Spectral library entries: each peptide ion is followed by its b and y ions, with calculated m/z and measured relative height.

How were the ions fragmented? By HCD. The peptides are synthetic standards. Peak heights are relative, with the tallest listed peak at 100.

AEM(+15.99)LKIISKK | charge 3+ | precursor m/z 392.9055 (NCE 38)
- [147.113 93] <y1>
- [201.087 38] <b2>
- [275.208 38] <y2>
- [348.122 49] <b3>
- [358.755 7] <y6^2>
- [362.240 100] <y3>
- [415.297 5] <y7^2>
- [461.206 7] <b4>
- [475.324 69] <y4>
- [488.815 6] <y8^2>
- [588.408 54] <y5>
- [702.385 4] <b6>
- [716.503 23] <y6>
- [829.587 10] <y7>

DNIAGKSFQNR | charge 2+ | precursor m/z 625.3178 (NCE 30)
- [175.119 9] <y1>
- [230.077 1] <b2>
- [289.162 14] <y2>
- [300.161 14] <b6^2>
- [390.212 2] <y6^2>
- [417.220 14] <y3>
- [418.722 8] <y7^2>
- [454.241 18] <y8^2>
- [510.783 2] <y9^2>
- [564.289 28] <y4>
- [567.804 5] <y10^2>
- [599.315 6] <b6>
- [651.321 100] <y5>
- [686.347 1] <b7>
- [833.415 1] <b8>
- [836.437 4] <y7>
- [907.474 4] <y8>
- [961.474 1] <b9>

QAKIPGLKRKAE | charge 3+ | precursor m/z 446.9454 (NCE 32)
- [148.060 9] <y1>
- [219.098 2] <y2>
- [316.198 2] <y5^2>
- [372.740 4] <y6^2>
- [401.251 6] <y7^2>
- [449.777 100] <y8^2>
- [503.294 6] <y4>
- [506.319 15] <y9^2>
- [570.367 7] <y10^2>
- [605.885 4] <y11^2>
- [631.389 15] <y5>
- [744.473 4] <y6>
- [801.494 9] <y7>
- [898.547 20] <y8>

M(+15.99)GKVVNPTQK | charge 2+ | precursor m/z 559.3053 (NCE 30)
- [147.113 37] <y1>
- [205.064 20] <b2>
- [275.171 40] <y2>
- [323.173 7] <b6^2>
- [333.159 35] <b3>
- [371.699 9] <b7^2>
- [376.219 11] <y3>
- [393.229 4] <y7^2>
- [422.223 10] <b8^2>
- [432.228 41] <b4>
- [457.277 30] <y8^2>
- [473.272 76] <y4>
- [485.788 12] <y9^2>
- [531.296 35] <b5>
- [587.315 57] <y5>
- [645.339 56] <b6>
- [686.383 83] <y6>
- [742.392 3] <b7>
- [785.452 100] <y7>
- [843.439 25] <b8>
- [913.547 10] <y8>
- [970.568 12] <y9>
- [971.498 14] <b9>

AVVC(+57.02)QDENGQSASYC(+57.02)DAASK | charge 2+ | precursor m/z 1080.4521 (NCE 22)
- [147.113 9] <y1>
- [171.113 4] <b2>
- [234.145 34] <y2>
- [305.182 28] <y3>
- [376.219 18] <y4>
- [430.212 9] <b4>
- [491.246 17] <y5>
- [558.270 14] <b5>
- [651.277 43] <y6>
- [673.297 18] <b6>
- [802.340 20] <b7>
- [814.340 31] <y7>
- [865.850 11] <y16^2>
- [901.372 78] <y8>
- [916.383 19] <b8>
- [945.865 100] <y17^2>
- [972.409 28] <y9>
- [973.404 16] <b9>
- [995.399 88] <y18^2>
- [1044.933 3] <y19^2>
- [1059.441 73] <y10>
- [1101.463 35] <b10>
- [1187.500 10] <y11>
- [1188.495 17] <b11>
- [1244.521 39] <y12>
- [1259.532 26] <b12>
- [1346.564 13] <b13>
- [1358.564 28] <y13>
- [1487.607 14] <y14>
- [1509.627 11] <b14>
- [1602.634 28] <y15>
- [1669.658 6] <b15>
- [1730.692 8] <y16>
- [1784.685 4] <b16>
- [1855.722 7] <b17>
- [1890.723 7] <y17>
- [1926.759 12] <b18>

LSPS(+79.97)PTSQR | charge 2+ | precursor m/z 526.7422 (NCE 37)
- [175.119 14] <y1>
- [201.123 7] <b2>
- [294.659 11] <y5^2>
- [303.178 4] <y2>
- [390.210 14] <y3>
- [426.684 41] <y7^2>
- [470.200 3] <y8^2>
- [491.257 21] <y4>
- [588.310 100] <y5>
- [939.393 1] <y8>